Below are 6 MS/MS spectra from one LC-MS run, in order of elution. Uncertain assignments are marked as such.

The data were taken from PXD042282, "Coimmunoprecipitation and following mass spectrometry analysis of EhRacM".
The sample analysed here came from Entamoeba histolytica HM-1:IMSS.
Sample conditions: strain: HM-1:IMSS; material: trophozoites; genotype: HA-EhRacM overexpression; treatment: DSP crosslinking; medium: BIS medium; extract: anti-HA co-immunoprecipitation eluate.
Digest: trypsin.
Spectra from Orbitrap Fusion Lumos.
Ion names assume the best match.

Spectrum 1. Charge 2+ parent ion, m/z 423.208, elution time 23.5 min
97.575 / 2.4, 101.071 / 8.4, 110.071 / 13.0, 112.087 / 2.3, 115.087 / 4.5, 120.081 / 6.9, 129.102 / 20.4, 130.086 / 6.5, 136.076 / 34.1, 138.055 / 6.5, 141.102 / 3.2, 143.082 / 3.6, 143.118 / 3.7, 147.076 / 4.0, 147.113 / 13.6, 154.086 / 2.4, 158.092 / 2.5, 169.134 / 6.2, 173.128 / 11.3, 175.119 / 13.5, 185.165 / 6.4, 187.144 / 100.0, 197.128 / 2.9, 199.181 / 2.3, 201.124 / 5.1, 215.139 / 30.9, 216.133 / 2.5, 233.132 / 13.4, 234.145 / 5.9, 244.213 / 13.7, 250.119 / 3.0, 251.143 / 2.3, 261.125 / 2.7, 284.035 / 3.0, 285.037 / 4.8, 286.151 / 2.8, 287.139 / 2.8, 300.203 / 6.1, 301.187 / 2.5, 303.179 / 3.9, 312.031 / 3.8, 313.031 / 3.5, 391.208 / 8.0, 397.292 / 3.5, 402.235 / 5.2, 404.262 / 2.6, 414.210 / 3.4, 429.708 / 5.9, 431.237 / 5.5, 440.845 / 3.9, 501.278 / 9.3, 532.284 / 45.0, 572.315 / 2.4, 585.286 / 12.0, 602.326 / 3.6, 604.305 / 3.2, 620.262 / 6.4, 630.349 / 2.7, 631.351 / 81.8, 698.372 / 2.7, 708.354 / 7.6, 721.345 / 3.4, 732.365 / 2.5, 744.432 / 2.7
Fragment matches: y1 at 147.113, y2 at 234.145, y5 at 585.286, y6 at 698.372, b2 at 261.125, y1-H2O at 129.102, y1-NH3 at 130.086, y2-H2O at 216.133, b2-CH4SO at 197.128, a2 at 233.132, p-CH4SO(2+) at 391.208, imm(Y) at 136.076
Possible sequences:
* M(ox)LYSTSK: tentative

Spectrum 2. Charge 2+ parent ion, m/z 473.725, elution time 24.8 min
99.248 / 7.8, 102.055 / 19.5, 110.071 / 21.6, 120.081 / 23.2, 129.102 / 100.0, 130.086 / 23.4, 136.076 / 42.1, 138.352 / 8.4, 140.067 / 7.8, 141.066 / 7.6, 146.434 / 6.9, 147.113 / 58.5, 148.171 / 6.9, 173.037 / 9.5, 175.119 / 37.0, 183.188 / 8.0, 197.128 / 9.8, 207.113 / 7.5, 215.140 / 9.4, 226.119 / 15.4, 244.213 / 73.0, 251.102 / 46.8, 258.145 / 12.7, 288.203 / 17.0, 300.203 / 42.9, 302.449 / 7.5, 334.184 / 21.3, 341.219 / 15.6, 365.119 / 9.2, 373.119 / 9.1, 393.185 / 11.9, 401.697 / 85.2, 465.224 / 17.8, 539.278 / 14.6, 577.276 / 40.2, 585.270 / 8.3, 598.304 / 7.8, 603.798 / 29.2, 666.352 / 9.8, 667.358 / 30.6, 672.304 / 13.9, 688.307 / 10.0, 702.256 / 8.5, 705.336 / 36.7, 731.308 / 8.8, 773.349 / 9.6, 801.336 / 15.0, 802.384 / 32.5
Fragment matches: y1 at 175.119, y2 at 288.203, y4 at 577.276, y5 at 705.336, y6 at 802.384, y6(2+) at 401.697, y5-NH3 at 688.307, y6-NH3(2+) at 393.185, imm(E) at 102.055
Possible sequences:
* GSPQC(cam)EIR: good
Modifications: carbamidomethylation on C5

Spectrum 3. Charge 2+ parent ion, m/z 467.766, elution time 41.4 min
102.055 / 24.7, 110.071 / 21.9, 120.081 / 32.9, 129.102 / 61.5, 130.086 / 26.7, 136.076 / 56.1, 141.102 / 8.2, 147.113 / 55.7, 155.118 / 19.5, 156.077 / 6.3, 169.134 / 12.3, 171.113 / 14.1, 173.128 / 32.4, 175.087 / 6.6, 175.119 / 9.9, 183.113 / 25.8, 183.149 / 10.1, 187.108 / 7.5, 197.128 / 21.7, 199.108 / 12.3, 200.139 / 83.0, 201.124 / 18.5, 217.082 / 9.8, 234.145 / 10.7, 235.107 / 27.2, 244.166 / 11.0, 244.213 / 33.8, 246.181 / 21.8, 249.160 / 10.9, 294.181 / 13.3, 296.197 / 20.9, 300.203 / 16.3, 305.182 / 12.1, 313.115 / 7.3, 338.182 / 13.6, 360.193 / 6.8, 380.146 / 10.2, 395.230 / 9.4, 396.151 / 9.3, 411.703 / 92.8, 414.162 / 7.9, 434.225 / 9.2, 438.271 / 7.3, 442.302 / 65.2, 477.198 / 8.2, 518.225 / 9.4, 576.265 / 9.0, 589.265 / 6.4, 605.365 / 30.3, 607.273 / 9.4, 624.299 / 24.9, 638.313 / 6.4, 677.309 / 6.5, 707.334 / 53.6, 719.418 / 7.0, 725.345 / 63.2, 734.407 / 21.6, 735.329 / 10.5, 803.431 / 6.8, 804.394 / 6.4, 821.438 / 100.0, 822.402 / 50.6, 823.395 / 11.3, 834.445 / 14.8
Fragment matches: y1 at 147.113, y2 at 246.181, y4 at 442.302, y5 at 605.365, y6 at 734.407, y7 at 821.438, b2 at 201.124, y1-H2O at 129.102, y1-NH3 at 130.086, y7-H2O at 803.431, b2-H2O at 183.113, a2 at 173.128, int. PVV at 296.197, int. YPV at 360.193, int. SEY at 380.146, int. SEYP at 477.198, imm(E) at 102.055, imm(Y) at 136.076
Possible sequences:
* ISEYPVVK: firm
Modifications: none

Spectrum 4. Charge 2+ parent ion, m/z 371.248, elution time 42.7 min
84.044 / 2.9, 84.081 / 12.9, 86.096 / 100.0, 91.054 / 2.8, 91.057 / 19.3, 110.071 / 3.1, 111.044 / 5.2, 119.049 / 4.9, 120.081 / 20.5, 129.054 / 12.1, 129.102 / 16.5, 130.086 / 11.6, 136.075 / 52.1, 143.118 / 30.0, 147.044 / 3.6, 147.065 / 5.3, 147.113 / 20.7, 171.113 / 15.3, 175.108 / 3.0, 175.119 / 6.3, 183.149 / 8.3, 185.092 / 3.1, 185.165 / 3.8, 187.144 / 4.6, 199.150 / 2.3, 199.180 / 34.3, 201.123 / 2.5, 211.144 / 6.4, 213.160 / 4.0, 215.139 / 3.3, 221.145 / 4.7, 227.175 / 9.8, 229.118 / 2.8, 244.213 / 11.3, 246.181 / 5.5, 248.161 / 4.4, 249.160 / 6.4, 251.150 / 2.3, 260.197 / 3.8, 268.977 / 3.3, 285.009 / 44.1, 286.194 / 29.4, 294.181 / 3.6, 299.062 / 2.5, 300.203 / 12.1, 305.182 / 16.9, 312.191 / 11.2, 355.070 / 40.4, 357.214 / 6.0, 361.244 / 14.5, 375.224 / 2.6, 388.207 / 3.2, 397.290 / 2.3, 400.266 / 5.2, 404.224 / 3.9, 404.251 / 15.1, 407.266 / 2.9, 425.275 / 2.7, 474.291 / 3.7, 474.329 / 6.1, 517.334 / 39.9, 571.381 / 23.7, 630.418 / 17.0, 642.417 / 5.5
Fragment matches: y1 at 147.113, y2 at 260.197, y3 at 361.244, y4 at 474.329, y5 at 571.381, y5(2+) at 286.194, y6 at 642.417, b2 at 171.113, y1-H2O at 129.102, y1-NH3 at 130.086, a2 at 143.118, int. PIT-H2O at 294.181, int. PIT at 312.191, int. PITL at 425.275, imm(K-NH3) at 84.081, imm(L/I) at 86.096
Possible sequences:
* VAPITLK: good
Modifications: none

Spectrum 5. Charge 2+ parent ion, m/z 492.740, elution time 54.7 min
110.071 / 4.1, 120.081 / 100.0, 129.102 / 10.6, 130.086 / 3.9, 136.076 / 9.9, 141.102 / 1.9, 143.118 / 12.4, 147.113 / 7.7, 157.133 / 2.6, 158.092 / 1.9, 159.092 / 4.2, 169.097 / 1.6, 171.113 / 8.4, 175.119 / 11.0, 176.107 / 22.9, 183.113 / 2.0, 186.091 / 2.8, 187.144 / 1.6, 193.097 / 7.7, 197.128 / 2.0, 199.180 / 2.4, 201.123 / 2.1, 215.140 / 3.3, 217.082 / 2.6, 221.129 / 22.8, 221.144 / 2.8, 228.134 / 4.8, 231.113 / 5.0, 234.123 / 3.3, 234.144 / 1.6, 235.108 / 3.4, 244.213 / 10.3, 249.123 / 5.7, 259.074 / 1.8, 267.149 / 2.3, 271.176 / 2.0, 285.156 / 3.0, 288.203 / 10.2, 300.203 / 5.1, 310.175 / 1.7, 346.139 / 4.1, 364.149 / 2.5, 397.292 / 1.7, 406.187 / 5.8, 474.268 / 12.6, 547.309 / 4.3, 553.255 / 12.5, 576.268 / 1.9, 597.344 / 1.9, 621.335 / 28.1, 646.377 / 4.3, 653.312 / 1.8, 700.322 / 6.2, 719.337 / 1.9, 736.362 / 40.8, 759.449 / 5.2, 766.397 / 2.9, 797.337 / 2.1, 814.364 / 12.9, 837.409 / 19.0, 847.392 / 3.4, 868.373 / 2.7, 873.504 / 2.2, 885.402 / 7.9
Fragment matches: y1 at 175.119, y3 at 406.187, y4 at 553.255, y5 at 700.322, y6 at 814.364, y7 at 885.402, b2 at 171.113, b3 at 285.156, y1-NH3 at 158.092, y6-NH3 at 797.337, y7-NH3 at 868.373, a2 at 143.118, imm(F) at 120.081
Possible sequences:
* VANFFAC(cam)R: good
Modifications: carbamidomethylation on C7
Further peaks fit a co-eluting peptide: FTDFGEIR/2 at m/z 492.74, with b2 at 249.123, y2 at 288.203, b3 at 364.149, y4 at 474.268, y5 at 621.335, y6 at 736.362, y7 at 837.409

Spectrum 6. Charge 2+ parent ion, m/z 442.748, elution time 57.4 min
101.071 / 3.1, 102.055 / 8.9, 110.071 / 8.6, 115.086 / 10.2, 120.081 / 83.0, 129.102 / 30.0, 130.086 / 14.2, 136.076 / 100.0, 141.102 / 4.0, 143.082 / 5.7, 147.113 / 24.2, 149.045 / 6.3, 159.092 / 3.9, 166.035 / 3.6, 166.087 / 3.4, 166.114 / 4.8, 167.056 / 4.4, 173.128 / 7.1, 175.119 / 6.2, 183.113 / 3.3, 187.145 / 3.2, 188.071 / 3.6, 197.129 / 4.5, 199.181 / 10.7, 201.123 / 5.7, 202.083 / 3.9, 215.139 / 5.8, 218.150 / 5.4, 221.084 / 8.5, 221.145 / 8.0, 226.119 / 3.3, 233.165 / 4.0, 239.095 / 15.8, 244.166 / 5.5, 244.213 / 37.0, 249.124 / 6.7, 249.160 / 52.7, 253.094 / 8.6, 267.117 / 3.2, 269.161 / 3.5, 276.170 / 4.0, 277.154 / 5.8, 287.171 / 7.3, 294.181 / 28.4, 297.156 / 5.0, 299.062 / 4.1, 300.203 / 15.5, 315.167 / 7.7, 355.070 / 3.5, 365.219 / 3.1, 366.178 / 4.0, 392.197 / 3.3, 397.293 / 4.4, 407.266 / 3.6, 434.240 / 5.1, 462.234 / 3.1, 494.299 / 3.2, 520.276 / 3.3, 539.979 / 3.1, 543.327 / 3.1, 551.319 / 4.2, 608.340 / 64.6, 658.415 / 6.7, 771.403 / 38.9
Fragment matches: y1 at 147.113, y2 at 294.181, y3 at 407.266, y4 at 494.299, y5 at 551.319, y6 at 608.340, y7 at 771.403, b2 at 277.154, y1-H2O at 129.102, y1-NH3 at 130.086, y2-H2O at 276.170, a2 at 249.160, int. SL-CO at 173.128, int. SL-H2O at 183.113, int. SL at 201.123, int. GGS at 202.083, int. GGSL at 315.167, imm(F) at 120.081, imm(Y) at 136.076
Possible sequences:
* LYGGSLFK: firm
Modifications: none